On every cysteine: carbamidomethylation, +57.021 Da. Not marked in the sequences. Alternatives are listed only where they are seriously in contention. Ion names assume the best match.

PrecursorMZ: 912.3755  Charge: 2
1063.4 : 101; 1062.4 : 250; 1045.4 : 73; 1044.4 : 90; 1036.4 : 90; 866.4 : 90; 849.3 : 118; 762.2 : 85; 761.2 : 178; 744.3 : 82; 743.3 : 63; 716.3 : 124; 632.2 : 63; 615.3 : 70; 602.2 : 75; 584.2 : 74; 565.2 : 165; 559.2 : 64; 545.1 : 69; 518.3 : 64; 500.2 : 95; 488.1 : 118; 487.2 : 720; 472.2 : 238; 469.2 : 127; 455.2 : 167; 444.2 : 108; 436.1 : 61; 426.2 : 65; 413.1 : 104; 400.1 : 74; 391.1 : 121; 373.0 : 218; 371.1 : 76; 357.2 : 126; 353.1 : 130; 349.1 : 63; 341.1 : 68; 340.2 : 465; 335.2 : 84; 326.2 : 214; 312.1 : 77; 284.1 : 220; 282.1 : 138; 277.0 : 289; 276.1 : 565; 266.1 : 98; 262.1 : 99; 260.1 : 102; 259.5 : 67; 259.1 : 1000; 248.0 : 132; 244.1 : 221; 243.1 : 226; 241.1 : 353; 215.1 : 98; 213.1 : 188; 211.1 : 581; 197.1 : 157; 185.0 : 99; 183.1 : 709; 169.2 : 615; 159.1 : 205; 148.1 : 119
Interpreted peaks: y1+ +E = 148.1 | y2+ +E = 277.0 | y4+ +PL = 487.2 | y5+ +D = 602.2 | b2+ +DC = 276.1 | b3+ +P = 373.0 | b4+ +V = 472.2 | b5+ +S = 559.2 | b9+ = 1036.4 | y4-H2O+ = 469.2 | y5-H2O+ = 584.2 | a2+ = 248.0 | a4+ = 444.2 | immonium W = 159.1 | y4+ isotope = 488.1
Suggested sequence: DCPVSSFNEWDPLEE
Assignment confidence: 0.99
Alternative assignments: none found
Modified residues: only the fixed ones | Molecular formula: C79H110N18O30S | Monoisotopic mass: 1822.7356 Da | Backbone bonds with an ion: 9 of 14 | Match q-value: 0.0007 | Neutral mass: 1822.736 Da | Peptide ends: one end was not made by the enzyme

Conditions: Digested with trypsin. Fragmentation mode: HCD. MS2 resolution: low (0.5 m/z tolerance).